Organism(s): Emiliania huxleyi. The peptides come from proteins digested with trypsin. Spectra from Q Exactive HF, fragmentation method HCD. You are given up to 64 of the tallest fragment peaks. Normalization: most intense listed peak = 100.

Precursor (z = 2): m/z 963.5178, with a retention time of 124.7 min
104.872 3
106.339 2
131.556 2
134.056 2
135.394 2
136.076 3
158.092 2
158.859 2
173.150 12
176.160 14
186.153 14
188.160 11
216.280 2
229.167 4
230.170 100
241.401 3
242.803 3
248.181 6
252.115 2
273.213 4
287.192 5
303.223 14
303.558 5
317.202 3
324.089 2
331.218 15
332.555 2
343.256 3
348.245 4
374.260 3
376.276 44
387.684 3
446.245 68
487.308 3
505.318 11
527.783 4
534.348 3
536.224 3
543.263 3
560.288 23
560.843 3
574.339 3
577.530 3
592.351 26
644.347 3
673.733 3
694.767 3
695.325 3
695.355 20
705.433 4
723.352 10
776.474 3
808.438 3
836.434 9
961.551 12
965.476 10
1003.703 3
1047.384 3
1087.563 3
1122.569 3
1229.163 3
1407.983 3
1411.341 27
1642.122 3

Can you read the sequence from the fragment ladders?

The precursor has m/z 963.5178 and charge 2+, which gives a neutral mass of 1925.021 Da.

y series from the C-terminal end, starting value H2O + H+ (19.018):
y1 376.276: +357.258 = K(+229.16)
y2 505.318: +129.042 = E
y3 592.351: +87.033 = S
y4 705.433: +113.082 = L/I
y5 776.474: +71.041 = A
y7 961.551: +185.077 = possibly A + N, or G + Q
Delta (MH+ - last y): 964.48 = a gap that this step does not resolve

From a start of one proton (1.007), the b ions read from the N-terminal end:
b1 331.218: +330.211 = T with the terminal +229.16
b2 446.245: +115.027 = D
b3 560.288: +114.043 = N
b4 723.352: +163.064 = Y
b5 836.434: +113.082 = L/I
b6 965.476: +129.042 = E

From these steps alone: (+229.16)-TDNYLE<gap 185.077>ALSEK(+229.16). Read L as L or I.

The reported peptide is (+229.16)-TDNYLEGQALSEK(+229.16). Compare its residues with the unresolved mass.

Gap 185.077 -> GQ (185.080)
The whole peptide comes to 1925.015 Da, against 1925.021 measured.

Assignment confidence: 99%
Fragment matches:
230.170: cleaved tag
446.245: b2
376.276: y1
592.351: y3
560.288: b3
695.355: a4
331.218: b1
303.223: a1
961.551: y7
505.318: y2
965.476: b6
723.352: b4
836.434: b5
705.433: y4
574.339: y3-H2O
808.438: a5
776.474: y5
487.308: y2-H2O
543.263: b3-NH3
136.076: imm(Y)